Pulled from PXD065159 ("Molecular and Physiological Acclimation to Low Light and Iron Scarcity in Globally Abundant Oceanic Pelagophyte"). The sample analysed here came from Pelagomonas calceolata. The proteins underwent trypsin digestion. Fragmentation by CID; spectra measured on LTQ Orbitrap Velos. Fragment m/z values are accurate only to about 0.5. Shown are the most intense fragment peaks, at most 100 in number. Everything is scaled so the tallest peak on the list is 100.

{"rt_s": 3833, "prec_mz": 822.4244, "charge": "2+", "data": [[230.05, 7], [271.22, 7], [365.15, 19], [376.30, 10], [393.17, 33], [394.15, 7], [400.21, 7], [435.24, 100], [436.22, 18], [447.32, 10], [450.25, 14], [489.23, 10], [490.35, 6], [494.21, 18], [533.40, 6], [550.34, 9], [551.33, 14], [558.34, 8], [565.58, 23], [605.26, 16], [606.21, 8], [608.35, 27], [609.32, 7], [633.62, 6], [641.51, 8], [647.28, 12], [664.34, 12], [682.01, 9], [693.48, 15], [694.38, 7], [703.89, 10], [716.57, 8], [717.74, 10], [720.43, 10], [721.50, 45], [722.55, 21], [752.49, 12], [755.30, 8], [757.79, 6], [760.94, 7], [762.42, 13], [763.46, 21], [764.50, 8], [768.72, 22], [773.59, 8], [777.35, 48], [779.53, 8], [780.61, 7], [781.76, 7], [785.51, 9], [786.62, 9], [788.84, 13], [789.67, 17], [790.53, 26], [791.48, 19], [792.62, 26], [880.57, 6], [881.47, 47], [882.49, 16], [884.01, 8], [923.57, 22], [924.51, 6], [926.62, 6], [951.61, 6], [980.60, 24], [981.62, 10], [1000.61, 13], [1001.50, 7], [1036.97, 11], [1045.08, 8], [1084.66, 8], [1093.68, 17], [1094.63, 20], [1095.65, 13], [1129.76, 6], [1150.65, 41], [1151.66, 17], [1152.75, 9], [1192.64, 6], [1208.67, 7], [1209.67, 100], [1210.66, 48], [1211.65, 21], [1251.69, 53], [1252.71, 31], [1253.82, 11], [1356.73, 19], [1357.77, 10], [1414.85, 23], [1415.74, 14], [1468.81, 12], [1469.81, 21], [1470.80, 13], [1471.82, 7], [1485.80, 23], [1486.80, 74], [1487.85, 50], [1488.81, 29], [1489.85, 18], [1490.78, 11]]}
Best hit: [+229.1629]-YTGGLC[+57.0215]VNDFLR 0.99
Molecular formula: C70[13C]4H115N18[15N]O21S; Precursor mass error: +0.1 ppm; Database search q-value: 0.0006; Precursor neutral mass: 1642.834 Da
Fragment matches: 435.24 [y3 +FLR], 550.34 [y4 +D], 664.34 [y5 +N], 763.46 [y6 +V], 923.57 [y7 +C[+57.0215]], 1093.68 [y9 +GL], 1150.65 [y10 +G], 1251.69 [y11 +T], 393.17 [b1 +[+229.1629]-Y], 494.21 [b2 +T], 551.33 [b3 +G], 608.35 [b4 +G], 721.50 [b5 +L], 881.47 [b6 +C[+57.0215]], 980.60 [b7 +V], 1094.63 [b8 +N], 1209.67 [b9 +D], 1356.73 [b10 +F], 1469.81 [b11 +L], 271.22 [y2-NH3], 1192.64 [b9-NH3], 693.48 [a5], 394.15 [b1+i], 436.22 [y3+i], 609.32 [b4+i], 722.55 [b5+i], 764.50 [y6+i], 882.49 [b6+i], 924.51 [y7+i], 981.62 [b7+i], 1095.65 [b8+i], 1151.66 [y10+i], 1210.66 [b9+i], 1252.71 [y11+i], 1357.77 [b10+i], 1470.80 [b11+i]